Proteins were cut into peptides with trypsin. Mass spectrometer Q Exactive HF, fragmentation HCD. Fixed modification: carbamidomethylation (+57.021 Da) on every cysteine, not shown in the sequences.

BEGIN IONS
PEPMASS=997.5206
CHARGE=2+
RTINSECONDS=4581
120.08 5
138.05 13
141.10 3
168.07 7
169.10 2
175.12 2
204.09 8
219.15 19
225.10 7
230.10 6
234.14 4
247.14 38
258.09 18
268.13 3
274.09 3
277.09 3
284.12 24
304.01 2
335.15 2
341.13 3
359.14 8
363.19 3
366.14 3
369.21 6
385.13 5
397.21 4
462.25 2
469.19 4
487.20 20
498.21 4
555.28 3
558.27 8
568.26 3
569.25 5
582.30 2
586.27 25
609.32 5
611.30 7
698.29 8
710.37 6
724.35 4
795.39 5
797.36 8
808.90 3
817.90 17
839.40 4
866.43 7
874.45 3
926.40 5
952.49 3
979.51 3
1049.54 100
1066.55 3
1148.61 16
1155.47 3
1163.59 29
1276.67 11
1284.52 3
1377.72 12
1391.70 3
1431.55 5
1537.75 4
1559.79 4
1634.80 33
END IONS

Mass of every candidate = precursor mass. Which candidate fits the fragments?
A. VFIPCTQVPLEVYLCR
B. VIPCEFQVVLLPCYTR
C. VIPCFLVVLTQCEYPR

Candidate A. Matches (b and y ions) = 15 for A, 1 for B and 3 for C.

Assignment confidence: high, 99%
Annotation:
ion	m/z
y_8	1049.54
b_2	247.14
y_13	1634.80
internal PCTQV	586.27
internal PCTQ	487.20
a_2	219.15
internal PC	258.09
y_13++	817.90
y_9	1148.61
y_11	1377.72
y_10	1276.67
internal PCT	359.14
y_4	611.30
internal PC-CO	230.10
y_5	710.37
imm. F	120.08
y_12	1537.75
y_6	839.40
y_7	952.49
internal PCT-H2O	341.13
y_14++	874.45
y_13-H2O++	808.90
y_2	335.15
y_1	175.12